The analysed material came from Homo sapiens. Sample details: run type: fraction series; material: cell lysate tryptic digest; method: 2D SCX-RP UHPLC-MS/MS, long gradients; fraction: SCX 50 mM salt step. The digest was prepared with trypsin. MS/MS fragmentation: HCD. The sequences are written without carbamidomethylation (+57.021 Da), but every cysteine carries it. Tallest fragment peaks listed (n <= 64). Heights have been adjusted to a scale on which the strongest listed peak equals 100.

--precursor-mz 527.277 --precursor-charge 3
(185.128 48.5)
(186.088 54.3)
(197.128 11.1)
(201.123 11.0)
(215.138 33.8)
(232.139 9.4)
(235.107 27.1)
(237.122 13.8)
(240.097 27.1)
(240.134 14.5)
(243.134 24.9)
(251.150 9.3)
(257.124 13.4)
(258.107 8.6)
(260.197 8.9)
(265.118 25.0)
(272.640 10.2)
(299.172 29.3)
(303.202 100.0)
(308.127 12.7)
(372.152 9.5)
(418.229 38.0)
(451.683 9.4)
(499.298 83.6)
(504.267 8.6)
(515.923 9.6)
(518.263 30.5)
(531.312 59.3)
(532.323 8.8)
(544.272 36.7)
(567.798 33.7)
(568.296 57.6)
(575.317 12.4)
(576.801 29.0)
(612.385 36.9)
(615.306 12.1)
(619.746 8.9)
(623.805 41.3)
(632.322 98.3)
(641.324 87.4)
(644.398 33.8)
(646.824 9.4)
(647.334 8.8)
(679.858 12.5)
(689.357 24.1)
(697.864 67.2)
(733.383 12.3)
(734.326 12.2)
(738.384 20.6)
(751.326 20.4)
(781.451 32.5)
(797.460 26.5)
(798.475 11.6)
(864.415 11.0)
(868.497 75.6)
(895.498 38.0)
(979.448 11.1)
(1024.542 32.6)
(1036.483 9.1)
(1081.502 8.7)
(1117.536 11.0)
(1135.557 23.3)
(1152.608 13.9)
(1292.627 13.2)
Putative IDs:
  NALQ(+0.98)QENHIIDGVK (confidence 95%)
Modifications: deamidation on Q4
Calculated monoisotopic mass: 1578.8002 Da
Protein: SRA stem-loop-interacting RNA-binding protein, mitochondrial (SLIRP, Q9GZT3)
Order not shown by the fragments: G12-K14
Assignments:
(185.128 48.5) = internal AL
(186.088 54.3) = b2
(197.128 11.1) = ?
(201.123 11.0) = ?
(215.138 33.8) = internal LQ(+0.98)-CO
(232.139 9.4) = ?
(235.107 27.1) = ?
(237.122 13.8) = ?
(240.097 27.1) = ?
(240.134 14.5) = ?
(243.134 24.9) = internal LQ(+0.98)
(251.150 9.3) = internal HI
(257.124 13.4) = ?
(258.107 8.6) = internal Q(+0.98)Q
(260.197 8.9) = ?
(265.118 25.0) = ?
(272.640 10.2) = ?
(299.172 29.3) = b3
(303.202 100.0) = y3
(308.127 12.7) = ?
(372.152 9.5) = internal QEN
(418.229 38.0) = y4
(451.683 9.4) = ?
(499.298 83.6) = ?
(504.267 8.6) = y9-NH3 2+
(515.923 9.6) = ?
(518.263 30.5) = ?
(531.312 59.3) = y5
(532.323 8.8) = ?
(544.272 36.7) = ?
(567.798 33.7) = y10-H2O 2+
(568.296 57.6) = y10-NH3 2+
(575.317 12.4) = ?
(576.801 29.0) = y10 2+
(612.385 36.9) = ?
(615.306 12.1) = ?
(619.746 8.9) = ?
(623.805 41.3) = ?
(632.322 98.3) = y11-H2O 2+
(641.324 87.4) = y11 2+
(644.398 33.8) = y6
(646.824 9.4) = ?
(647.334 8.8) = ?
(679.858 12.5) = ?
(689.357 24.1) = y12-NH3 2+
(697.864 67.2) = y12 2+
(733.383 12.3) = y13 2+
(734.326 12.2) = ?
(738.384 20.6) = ?
(751.326 20.4) = ?
(781.451 32.5) = y7
(797.460 26.5) = ?
(798.475 11.6) = ?
(864.415 11.0) = ?
(868.497 75.6) = ?
(895.498 38.0) = y8
(979.448 11.1) = ?
(1024.542 32.6) = y9
(1036.483 9.1) = ?
(1081.502 8.7) = ?
(1117.536 11.0) = ?
(1135.557 23.3) = y10-NH3
(1152.608 13.9) = y10
(1292.627 13.2) = ?